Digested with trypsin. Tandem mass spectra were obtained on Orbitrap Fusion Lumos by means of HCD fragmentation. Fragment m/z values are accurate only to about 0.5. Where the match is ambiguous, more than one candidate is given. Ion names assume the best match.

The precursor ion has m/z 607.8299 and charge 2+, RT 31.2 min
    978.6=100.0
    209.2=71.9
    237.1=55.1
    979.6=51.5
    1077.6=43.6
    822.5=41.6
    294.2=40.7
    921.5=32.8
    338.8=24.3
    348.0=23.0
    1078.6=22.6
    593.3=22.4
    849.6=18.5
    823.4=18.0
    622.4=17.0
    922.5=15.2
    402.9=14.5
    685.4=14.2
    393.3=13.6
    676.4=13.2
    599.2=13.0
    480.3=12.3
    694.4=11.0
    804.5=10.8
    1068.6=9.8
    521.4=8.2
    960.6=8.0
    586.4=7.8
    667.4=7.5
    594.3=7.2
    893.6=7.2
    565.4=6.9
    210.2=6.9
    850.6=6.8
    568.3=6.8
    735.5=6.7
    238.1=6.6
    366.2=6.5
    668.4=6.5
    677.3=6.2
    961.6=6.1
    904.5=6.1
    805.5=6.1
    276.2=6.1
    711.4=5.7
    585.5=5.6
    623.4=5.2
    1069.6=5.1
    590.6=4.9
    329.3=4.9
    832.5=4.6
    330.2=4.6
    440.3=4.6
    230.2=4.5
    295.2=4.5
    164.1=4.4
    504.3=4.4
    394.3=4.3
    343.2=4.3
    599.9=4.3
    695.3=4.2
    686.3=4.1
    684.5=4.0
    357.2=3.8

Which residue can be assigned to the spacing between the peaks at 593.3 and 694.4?
The residue mass of threonine (T) is 101.0, which matches the gap of 101.1.

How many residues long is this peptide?
The peptide has 10 residues.

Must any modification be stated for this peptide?
No reportable modification.

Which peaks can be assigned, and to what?
978.6 y8; 209.2 a2; 237.1 b2; 979.6 y8 isotope; 1077.6 y9; 822.5 b7; 294.2 y2; 921.5 b8; 348.0 b6++; 1078.6 y9 isotope; 593.3 b5; 849.6 y7; 823.4 b7 isotope; 622.4 y5; 922.5 b8 isotope; 393.3 y3; 676.4 b6-H2O; 599.2 parent-H2O++; 480.3 b4; 694.4 b6; 804.5 b7-H2O; 1068.6 b9; 521.4 y4; 960.6 y8-H2O; 594.3 b5 isotope; 893.6 a8; 565.4 a5; 850.6 y7 isotope; 735.5 y6; 366.2 b3; 904.5 b8-NH3; 276.2 y2-H2O; 623.4 y5 isotope; 1069.6 b9 isotope; 832.5 y7-NH3; 504.3 y4-NH3; 394.3 y3 isotope; 695.3 b6 isotope

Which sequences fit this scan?
HVENITQVFK (prob. 0.99)